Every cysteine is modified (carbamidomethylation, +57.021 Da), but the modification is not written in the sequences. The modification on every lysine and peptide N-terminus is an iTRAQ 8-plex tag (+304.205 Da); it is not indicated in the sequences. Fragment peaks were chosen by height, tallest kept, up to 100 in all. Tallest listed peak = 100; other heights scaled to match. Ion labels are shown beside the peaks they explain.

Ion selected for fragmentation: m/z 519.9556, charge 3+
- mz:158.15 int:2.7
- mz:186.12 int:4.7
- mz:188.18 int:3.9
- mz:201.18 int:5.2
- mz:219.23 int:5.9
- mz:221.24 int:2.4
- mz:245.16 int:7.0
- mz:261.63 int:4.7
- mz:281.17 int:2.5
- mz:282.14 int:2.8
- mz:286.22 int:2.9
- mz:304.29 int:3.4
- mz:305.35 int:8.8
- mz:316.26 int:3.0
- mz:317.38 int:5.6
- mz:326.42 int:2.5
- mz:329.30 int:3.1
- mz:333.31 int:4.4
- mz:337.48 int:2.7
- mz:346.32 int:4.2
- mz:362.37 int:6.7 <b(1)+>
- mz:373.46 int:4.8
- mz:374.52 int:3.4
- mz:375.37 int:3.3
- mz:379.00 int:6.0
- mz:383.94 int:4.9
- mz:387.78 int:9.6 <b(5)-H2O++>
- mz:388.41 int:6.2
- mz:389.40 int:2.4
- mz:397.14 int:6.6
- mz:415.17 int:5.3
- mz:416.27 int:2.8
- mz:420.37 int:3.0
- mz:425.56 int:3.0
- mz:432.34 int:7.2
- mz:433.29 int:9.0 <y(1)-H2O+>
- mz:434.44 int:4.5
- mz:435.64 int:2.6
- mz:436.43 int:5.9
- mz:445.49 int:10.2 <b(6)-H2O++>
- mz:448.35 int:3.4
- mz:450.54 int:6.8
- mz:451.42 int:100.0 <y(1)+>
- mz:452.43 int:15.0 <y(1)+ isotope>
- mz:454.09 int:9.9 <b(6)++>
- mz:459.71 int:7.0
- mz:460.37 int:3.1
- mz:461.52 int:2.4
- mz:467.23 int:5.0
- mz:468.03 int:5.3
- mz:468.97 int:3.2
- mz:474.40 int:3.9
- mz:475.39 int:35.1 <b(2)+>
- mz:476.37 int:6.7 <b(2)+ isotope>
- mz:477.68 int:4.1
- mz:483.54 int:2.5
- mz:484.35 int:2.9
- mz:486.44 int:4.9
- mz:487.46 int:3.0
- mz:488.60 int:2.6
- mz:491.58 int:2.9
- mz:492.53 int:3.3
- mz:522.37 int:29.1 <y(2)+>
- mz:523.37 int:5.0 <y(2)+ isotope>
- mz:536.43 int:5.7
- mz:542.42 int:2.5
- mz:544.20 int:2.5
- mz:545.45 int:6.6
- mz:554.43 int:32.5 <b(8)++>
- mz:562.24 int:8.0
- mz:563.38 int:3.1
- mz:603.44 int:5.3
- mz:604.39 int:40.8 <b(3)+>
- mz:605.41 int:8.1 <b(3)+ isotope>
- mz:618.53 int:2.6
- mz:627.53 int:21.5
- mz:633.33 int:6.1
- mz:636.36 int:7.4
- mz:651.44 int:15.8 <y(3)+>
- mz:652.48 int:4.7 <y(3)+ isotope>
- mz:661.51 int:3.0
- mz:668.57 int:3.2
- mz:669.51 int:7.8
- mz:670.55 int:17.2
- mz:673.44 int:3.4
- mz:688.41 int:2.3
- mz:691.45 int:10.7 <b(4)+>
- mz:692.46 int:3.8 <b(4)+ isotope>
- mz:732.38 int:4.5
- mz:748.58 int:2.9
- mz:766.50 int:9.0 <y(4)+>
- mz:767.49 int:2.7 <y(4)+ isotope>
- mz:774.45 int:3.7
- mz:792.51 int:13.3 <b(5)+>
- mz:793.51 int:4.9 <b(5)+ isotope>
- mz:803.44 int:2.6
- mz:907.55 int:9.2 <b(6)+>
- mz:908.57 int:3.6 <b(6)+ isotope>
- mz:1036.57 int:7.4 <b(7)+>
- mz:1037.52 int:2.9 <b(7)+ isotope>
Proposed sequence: GIESTDEAK, 99%
Modified residues: only the fixed ones | Chemical formula: C52[13C]14H112N16[15N]2O24 | Monoisotopic mass: 1556.8507 Da | Precursor error: -3.7 ppm | Bonds covered: 8 of 8 | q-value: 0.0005 | Protein match: Conserved oligomeric Golgi complex subunit 4 (Cog4, A6IZ72) | Location: 533-541

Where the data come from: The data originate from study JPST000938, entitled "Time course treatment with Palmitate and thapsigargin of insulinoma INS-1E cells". Sampled organism(s): Rattus rattus. Experimental condition: material: INS-1E insulinoma cells; strain: INS-1E. The sample was digested using trypsin. The spectra come from LTQ Orbitrap Velos, and fragmentation was by CID. The fragment scans are low resolution (about ±0.5 m/z).